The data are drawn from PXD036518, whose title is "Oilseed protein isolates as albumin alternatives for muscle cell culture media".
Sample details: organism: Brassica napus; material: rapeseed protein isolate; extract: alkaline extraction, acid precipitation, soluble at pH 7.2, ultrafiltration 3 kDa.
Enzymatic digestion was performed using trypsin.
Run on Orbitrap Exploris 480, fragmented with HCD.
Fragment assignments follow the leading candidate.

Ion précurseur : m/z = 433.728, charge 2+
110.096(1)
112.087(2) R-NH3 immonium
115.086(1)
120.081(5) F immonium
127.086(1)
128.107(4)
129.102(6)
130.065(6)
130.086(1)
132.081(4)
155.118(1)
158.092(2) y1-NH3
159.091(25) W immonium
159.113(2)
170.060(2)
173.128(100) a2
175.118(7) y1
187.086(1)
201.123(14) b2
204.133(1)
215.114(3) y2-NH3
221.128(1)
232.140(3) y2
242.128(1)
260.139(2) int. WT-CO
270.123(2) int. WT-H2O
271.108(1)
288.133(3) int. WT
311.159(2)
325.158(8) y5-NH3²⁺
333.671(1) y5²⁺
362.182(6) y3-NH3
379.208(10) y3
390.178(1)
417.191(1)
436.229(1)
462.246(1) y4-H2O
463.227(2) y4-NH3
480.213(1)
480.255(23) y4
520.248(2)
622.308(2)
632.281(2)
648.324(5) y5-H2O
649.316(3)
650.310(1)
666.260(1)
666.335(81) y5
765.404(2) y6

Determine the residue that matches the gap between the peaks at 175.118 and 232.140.
Difference 57.022, in line with glycine (G) (residue mass 57.021).

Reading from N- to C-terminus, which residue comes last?
R (arginine).

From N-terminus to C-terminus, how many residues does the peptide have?
The peptide is 7 residues long.

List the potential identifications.
  TVWTFGR | 0.99

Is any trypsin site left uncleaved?
No site was missed.

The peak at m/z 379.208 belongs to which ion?
The ion at m/z 379.208 is y3, corresponding to the last 3 residues (FGR), charge 1+.

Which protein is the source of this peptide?
Lactoylglutathione lyase (LOC107891656, A0A1U8I175, Gossypium hirsutum), residues 136 to 142; the same sequence is also encoded elsewhere (other genes: 8).

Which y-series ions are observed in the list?
y1, y2, y3, y4, y5 and y6.